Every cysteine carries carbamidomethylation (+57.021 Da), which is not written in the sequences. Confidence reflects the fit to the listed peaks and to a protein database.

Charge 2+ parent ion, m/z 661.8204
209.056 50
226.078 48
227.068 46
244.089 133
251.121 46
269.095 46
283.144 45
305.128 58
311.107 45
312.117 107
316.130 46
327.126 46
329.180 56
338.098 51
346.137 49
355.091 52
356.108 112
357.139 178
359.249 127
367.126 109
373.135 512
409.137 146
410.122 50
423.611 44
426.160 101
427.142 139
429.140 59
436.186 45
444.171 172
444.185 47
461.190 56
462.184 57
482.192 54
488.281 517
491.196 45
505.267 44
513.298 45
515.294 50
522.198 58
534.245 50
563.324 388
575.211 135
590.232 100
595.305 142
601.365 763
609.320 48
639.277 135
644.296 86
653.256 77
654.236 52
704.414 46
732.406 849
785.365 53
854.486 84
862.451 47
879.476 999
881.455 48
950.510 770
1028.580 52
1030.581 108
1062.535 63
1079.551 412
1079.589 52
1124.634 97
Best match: DQEAFMLEALR (0.99)
Mods: none; Calculated mass: 1321.6336 Da; Explained intensity: 62%; Protein match: Phosphoesterase (CCNA_01190, A0A0H3C7I9); Location: 193-203
Assigned peaks:
226.078 b2-18
227.068 b2-17
244.089 b2
356.108 b3-17
373.135 b3
426.160 b4-18
427.142 b4-17
444.171 b4
488.281 y4
595.305 y10-18^2
601.365 y5
732.406 y6
862.451 y7-17
879.476 y7
950.510 y8
1062.535 y9-17
1079.551 y9

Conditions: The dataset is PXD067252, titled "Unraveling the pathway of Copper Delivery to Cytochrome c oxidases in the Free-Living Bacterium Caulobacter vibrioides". The sample was obtained from Caulobacter vibrioides NA1000. Recorded for this sample: strain: NA1000; material: whole cells. The digesting enzyme was trypsin. These spectra were measured on timsTOF Pro.